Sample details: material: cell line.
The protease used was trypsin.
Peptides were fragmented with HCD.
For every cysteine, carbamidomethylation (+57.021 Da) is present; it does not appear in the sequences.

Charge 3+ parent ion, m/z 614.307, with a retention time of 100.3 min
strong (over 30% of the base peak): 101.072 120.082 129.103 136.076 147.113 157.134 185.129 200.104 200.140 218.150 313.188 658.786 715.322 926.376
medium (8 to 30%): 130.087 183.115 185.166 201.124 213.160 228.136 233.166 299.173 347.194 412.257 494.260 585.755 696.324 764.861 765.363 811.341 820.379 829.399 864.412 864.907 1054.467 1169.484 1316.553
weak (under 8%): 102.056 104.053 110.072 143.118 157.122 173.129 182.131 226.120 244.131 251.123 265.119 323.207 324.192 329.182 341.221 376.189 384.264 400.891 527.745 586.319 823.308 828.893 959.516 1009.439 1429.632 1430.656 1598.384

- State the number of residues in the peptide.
  The peptide has 16 residues.

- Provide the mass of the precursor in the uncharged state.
  In daltons, 1839.899, from (m/z − 1.00728) × 3.

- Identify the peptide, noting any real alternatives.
    LAQVIFDKN[+0.9840]DSDFEAK 0.99

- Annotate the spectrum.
  101.072 = immonium Q, 102.056 = immonium E, 120.082 = immonium F, 129.103 = y(1)-H2O, 130.087 = y(1)-NH3, 147.113 = y(1), 157.134 = a(2), 185.129 = b(2), 185.166 = VI-CO internal, 200.104 = AQ internal, 200.140 = y(2)-H2O, 201.124 = y(2)-NH3, 213.160 = VI internal, 218.150 = y(2), 228.136 = QV internal, 244.131 = DK internal, 299.173 = AQV internal, 313.188 = b(3), 329.182 = y(3)-H2O, 341.221 = QVI internal, 347.194 = y(3), 376.189 = IFD internal, 384.264 = a(4), 412.257 = b(4), 494.260 = y(4), 527.745 = y(9)²⁺, 658.786 = y(11)²⁺, 696.324 = y(6), 715.322 = y(12)²⁺, 764.861 = y(13)²⁺, 765.363 = y(13)²⁺ isotope, 811.341 = y(7), 820.379 = y(14)-NH3²⁺, 828.893 = y(14)²⁺, 864.412 = y(15)²⁺, 864.907 = y(15)²⁺ isotope, 926.376 = y(8), 1054.467 = y(9), 1169.484 = y(10), 1316.553 = y(11), 1429.632 = y(12)

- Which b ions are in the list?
  b2, b3 and b4.

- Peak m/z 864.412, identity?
  The signal at m/z 864.412 corresponds to y(15)²⁺, namely the last 15 residues (AQVIFDKNDSDFEAK), charge 2+.

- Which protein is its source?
  Ubiquitin-associated protein 2 (UBAP2, Q5T6F2), residues 41 to 56.